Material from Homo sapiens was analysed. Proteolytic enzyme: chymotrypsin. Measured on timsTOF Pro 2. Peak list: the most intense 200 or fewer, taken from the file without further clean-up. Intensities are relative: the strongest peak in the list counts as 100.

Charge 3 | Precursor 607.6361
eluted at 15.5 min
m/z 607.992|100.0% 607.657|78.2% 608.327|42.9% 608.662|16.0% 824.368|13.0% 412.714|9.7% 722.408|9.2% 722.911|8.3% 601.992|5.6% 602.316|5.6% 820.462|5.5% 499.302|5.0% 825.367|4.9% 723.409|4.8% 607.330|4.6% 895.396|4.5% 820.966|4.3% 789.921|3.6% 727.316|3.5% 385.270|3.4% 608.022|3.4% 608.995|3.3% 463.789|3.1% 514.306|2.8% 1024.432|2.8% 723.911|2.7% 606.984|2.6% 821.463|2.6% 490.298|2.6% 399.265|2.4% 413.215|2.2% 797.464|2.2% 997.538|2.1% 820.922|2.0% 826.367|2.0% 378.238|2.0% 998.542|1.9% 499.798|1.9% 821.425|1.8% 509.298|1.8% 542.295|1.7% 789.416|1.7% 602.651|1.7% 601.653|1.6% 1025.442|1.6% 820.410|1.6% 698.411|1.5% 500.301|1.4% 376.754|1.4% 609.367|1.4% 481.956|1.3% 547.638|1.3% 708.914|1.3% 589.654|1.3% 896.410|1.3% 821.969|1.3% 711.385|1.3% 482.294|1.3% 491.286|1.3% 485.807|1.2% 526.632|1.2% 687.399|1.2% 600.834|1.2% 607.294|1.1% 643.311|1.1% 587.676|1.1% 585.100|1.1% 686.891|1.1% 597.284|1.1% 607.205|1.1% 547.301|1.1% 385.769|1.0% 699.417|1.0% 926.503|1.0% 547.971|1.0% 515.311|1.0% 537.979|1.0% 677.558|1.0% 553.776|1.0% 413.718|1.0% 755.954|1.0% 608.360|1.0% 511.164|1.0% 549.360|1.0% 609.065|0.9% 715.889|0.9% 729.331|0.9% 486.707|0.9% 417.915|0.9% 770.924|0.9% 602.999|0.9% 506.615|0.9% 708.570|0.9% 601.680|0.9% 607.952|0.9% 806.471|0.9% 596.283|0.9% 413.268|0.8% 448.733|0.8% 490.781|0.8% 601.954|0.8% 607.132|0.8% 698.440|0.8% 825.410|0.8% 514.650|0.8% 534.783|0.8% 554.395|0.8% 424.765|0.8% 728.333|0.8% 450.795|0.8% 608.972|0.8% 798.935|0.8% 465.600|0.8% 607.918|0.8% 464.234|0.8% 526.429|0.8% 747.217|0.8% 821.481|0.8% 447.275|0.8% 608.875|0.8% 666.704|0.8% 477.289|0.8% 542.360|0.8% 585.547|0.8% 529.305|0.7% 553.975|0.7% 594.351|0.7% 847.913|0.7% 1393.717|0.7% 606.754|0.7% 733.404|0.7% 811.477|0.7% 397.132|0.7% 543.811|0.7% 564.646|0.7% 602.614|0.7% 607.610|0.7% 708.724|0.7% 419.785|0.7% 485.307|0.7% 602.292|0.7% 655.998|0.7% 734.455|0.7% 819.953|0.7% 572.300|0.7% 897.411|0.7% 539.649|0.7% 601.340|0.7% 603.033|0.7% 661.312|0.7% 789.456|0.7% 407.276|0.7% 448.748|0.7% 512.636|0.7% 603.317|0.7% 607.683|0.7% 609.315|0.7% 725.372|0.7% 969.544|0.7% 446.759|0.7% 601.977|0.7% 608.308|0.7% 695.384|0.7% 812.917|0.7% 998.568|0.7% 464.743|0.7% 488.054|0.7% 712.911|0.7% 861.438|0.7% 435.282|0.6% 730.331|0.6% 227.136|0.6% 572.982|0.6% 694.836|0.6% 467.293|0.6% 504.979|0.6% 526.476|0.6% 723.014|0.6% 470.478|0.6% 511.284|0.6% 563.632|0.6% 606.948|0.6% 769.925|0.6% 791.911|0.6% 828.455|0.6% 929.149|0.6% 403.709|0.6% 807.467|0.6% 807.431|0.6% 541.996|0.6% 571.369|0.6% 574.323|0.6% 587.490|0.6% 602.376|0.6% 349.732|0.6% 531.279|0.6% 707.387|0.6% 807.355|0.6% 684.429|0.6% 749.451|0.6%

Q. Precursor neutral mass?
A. 1819.886 Da, found by subtracting 1.00728 from the m/z and multiplying the difference by 3.

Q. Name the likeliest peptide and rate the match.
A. NEKRVAVEAPMREEY (very high, 99%)

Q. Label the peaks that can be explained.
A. 490.781 b(9)-NH3++, 596.283 y(4), 601.653 precursor-H2O+++, 601.954 precursor-NH3+++, 601.977 precursor-H2O+++ 13C, 602.292 precursor-NH3+++ 13C, 609.367 b(5)-H2O, 698.411 b(6), 699.417 b(6) 13C, 725.372 y(12)++, 727.316 y(5), 789.416 y(13)++, 797.464 b(7), 807.355 y(6)-NH3, 820.410 b(14)++, 820.922 b(14)++ 13C, 821.425 b(14)++ 13C2, 824.368 y(6), 825.367 y(6) 13C, 826.367 y(6) 13C2, 895.396 y(7), 896.410 y(7) 13C, 897.411 y(7) 13C2, 926.503 b(8), 969.544 a(9), 997.538 b(9), 998.542 b(9) 13C, 1024.432 y(8), 1025.442 y(8) 13C

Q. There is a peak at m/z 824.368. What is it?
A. The annotation at m/z 824.368 is y(6), which stands for the last 6 residues (PMREEY), charge 1+.

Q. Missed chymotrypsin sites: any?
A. No missed cleavages.